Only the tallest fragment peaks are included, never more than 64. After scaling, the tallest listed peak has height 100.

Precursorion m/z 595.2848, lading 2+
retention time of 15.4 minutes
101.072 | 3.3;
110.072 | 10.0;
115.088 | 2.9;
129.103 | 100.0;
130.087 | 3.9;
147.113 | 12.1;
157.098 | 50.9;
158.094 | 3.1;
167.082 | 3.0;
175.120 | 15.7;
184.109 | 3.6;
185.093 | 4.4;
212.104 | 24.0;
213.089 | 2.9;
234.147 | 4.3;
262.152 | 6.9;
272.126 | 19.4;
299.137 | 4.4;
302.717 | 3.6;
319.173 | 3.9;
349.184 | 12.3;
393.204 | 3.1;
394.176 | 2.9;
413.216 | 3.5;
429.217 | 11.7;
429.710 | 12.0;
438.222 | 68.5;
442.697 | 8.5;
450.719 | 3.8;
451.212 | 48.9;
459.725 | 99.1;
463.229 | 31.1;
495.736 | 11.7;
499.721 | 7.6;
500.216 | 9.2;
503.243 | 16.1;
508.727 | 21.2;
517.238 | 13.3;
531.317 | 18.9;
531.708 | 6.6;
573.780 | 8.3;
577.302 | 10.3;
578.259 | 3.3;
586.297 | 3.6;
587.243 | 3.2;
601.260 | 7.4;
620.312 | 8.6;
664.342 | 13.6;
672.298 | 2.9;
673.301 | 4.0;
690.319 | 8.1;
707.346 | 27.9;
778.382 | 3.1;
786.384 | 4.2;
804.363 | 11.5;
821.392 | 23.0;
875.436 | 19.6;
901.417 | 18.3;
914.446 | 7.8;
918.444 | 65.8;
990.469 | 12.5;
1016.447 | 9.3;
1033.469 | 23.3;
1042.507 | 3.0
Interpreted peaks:
129.103,a2+
459.725,y8++
918.444,y8+
157.098,b2+
451.212,y8-NH3++
707.346,y6+
212.104,int(PN)
1033.469,y9+
821.392,y7+
508.727,y9-NH3++
272.126,b3+
901.417,y8-NH3+
175.120,y1+
517.238,y9++
349.184,y3+
804.363,y7-NH3+
1016.447,y9-NH3+
620.312,y5+
690.319,y6-NH3+
262.152,y2+
299.137,int(PNS)
185.093,int(DP-CO)
450.719,y8-H2O++
184.109,int(PN-CO)
158.094,y1-NH3+
213.089,int(DP)
Peptide: GVDPNSRN[Deamidated]SSR
ID confidence: 95%
Also possible: GVDPNSR[Deamidated]NSSR, probability 5%
PTMs: deamidation on N8
Molecular formula: C45H76N18O20
Calculated mass: 1188.5483 Da
Matched intensity: 63%
Protein match: Jupiter microtubule associated homolog 1 (JPT1, Q9UK76)
Protein positions: 9-19

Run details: Organism(s): Homo sapiens. The sample: material: saliva; clinical group: healthy. The digest was prepared with trypsin. Fragmentation method: HCD.